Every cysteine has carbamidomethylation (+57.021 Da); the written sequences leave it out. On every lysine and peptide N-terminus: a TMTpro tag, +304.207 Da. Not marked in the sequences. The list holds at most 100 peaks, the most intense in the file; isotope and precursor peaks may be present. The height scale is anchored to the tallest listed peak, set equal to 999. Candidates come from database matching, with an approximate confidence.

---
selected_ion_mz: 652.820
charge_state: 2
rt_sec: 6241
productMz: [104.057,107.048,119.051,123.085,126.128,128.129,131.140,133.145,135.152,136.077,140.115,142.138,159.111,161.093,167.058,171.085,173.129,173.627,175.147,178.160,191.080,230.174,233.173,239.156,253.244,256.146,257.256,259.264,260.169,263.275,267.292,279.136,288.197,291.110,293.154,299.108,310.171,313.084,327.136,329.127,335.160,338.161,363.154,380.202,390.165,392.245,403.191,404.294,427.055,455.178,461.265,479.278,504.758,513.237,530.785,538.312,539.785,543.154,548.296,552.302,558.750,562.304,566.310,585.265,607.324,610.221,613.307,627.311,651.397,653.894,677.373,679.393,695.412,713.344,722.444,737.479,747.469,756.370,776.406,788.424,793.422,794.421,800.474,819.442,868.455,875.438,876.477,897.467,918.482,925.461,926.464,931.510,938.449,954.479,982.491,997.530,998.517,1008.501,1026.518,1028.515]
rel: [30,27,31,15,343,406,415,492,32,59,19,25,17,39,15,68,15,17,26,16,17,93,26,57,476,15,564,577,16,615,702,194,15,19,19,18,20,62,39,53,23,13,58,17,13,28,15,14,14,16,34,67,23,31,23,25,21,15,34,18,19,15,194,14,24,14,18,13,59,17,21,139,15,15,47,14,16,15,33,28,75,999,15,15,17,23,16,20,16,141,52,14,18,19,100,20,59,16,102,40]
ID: SSSLDMTPY, secure, 99%
Mods: only the fixed ones | Elemental formula: C50[13C]7H90N10[15N]2O20S | Theoretical neutral mass: 1303.6291 Da | Cleavages seen: 7 of 8 | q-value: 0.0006 | Species: Cricetulus griseus | Observed mass: 1303.625 Da | Order taken from the database: P8-Y9
Identified fragments:
reporter	126.128
reporter	128.129
reporter	131.140
reporter	133.145
reporter	135.152
imm Y	136.077
y2	279.136
b1	392.245
b2-H2O	461.265
b2	479.278
a3	538.312
b3-H2O	548.296
b3	566.310
a4	651.397
b4	679.393
b5-H2O	776.406
b5	794.421
a6	897.467
b6	925.461
b6 M+1	926.464
a7	998.517
b7-H2O	1008.501
b7	1026.518

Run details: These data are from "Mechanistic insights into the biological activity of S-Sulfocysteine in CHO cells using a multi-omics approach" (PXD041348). Sample organism: Cricetulus griseus. Conditions of this sample: run type: fraction series; strain: CHO-K1 GS; material: cells; extract: tryptic peptides, high pH reversed-phase fraction; fraction: fraction 2. Digestion was done with trypsin. Instrument = timsTOF Pro.